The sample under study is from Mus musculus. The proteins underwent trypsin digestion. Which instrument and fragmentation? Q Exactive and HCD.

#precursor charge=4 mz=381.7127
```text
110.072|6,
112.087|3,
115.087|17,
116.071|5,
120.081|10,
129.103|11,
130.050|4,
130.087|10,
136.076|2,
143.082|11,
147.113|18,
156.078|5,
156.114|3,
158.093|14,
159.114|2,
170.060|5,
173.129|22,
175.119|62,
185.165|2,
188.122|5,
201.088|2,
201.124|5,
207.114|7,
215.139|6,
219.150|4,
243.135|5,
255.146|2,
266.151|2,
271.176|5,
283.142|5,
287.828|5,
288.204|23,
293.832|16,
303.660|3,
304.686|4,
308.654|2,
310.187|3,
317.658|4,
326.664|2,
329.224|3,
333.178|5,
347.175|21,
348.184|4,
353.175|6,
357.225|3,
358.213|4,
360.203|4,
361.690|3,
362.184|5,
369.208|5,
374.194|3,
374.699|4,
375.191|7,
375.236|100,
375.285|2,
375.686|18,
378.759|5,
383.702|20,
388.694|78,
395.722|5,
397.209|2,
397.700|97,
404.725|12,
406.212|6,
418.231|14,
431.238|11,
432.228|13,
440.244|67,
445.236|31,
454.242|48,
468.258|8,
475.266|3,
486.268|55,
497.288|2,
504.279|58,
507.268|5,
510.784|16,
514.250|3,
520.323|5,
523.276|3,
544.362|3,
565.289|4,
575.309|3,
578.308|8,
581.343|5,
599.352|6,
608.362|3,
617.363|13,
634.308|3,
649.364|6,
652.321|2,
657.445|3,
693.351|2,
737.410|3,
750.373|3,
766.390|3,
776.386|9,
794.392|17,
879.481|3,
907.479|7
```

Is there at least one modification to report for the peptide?
None to report.

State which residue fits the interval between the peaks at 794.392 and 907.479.
It works out to 113.087, which fits leucine or isoleucine (L/I) (residue mass 113.084).

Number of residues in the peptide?
A total of 13 residues.

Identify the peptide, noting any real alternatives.
AAEHRQTILESIR
Confidence in the match: almost certain, 99%

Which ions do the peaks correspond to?
110.072 H immonium, 112.087 R-NH3 immonium, 115.087 a2, 143.082 b2, 158.093 y1-NH3, 173.129 int. SI-CO, 175.119 y1, 188.122 y3²⁺, 201.088 int. AE, 201.124 int. SI, 215.139 int. TI, 243.135 int. LE, 271.176 y2-NH3, 288.204 y2, 347.175 b6²⁺, 357.225 y3-H2O, 358.213 y3-NH3, 375.236 y3, 388.694 b7-H2O²⁺, 397.700 b7²⁺, 445.236 b8-H2O²⁺, 454.242 b8²⁺, 486.268 y4-H2O, 504.279 y4, 510.784 b9²⁺, 523.276 int. HRQT, 565.289 b5, 575.309 b10²⁺, 599.352 y5-H2O, 617.363 y5, 776.386 b7-H2O, 794.392 b7, 879.481 a8, 907.479 b8

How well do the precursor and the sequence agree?
The m/z calculates to 381.7127, so the error is +0.1 ppm.